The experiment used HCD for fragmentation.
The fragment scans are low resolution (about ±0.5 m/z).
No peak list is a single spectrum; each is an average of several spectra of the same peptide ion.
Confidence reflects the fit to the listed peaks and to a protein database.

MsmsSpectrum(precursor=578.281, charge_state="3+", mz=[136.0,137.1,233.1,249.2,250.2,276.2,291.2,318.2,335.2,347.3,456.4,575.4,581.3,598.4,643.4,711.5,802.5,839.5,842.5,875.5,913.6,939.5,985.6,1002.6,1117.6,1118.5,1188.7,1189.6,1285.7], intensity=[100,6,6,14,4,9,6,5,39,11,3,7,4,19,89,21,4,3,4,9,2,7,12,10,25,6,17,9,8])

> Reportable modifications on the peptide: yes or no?
Modifications to report: none.

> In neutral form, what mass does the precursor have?
From (m/z − 1.00728) × 3 we get 1731.821 Da.

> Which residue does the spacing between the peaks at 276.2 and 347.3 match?
The observed gap, 71.1, agrees with the residue mass of alanine (A), 71.0.

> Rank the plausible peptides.
#1 GNYLPADQYLNHAEK	0.99

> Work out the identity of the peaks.
ion	m/z
immonium Y	136.0
y2+	276.2
b3-NH3+	318.2
b3+	335.2
y3+	347.3
y5-NH3+	581.3
y5+	598.4
y11++	643.4
y6+	711.5
b8-NH3+	842.5
y8-NH3+	985.6
y8+	1002.6
y9+	1117.6
y10+	1188.7
y10+ 13C	1189.6
y11+	1285.7

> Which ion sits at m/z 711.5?
The peak at m/z 711.5 is y6+: the last 6 residues (LNHAEK), charge 1+.

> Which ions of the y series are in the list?
y2, y3, y5, y6, y8, y9, y10 and y11.

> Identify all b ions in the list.
b3.

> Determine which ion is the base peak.
Ion: immonium Y. m/z: 136.0. Corresponds to the immonium ion of tyrosine.